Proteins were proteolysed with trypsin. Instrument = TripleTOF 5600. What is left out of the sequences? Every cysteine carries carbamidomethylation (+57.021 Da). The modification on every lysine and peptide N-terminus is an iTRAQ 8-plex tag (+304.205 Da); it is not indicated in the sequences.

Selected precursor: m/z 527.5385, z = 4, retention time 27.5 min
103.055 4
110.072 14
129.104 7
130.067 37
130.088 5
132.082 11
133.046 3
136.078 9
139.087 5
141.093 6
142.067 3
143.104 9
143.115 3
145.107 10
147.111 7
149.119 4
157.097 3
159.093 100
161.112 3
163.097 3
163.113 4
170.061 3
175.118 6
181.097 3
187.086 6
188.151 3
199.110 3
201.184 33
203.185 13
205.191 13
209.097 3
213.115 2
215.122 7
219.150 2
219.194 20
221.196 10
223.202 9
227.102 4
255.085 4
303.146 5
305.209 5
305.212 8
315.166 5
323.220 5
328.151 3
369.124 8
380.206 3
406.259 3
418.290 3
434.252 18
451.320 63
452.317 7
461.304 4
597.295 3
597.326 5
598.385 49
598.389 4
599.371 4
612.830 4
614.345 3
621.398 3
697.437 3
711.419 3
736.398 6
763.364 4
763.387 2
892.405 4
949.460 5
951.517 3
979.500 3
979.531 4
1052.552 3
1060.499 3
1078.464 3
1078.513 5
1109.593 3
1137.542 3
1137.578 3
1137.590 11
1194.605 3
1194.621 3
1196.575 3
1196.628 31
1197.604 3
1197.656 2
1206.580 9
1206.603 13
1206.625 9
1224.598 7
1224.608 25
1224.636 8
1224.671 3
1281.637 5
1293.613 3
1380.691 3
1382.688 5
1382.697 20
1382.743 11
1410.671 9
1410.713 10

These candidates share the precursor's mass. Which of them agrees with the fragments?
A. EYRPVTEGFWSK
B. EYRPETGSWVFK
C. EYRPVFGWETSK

The answer is B, EYRPETGSWVFK.

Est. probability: 99%
Interpreted peaks: y1 451.320, y2 598.385, b1 434.252, b2 597.326, b5 979.500, b7 1137.590, b8 1224.608, b9 1410.713, b3-17 736.398, b8-18 1206.603, a1 406.259, a5 951.517, a7 1109.593, a8 1196.628, a9 1382.697, internal PET 328.151, immonium Y 136.078, immonium W 159.093, tag ion 305.212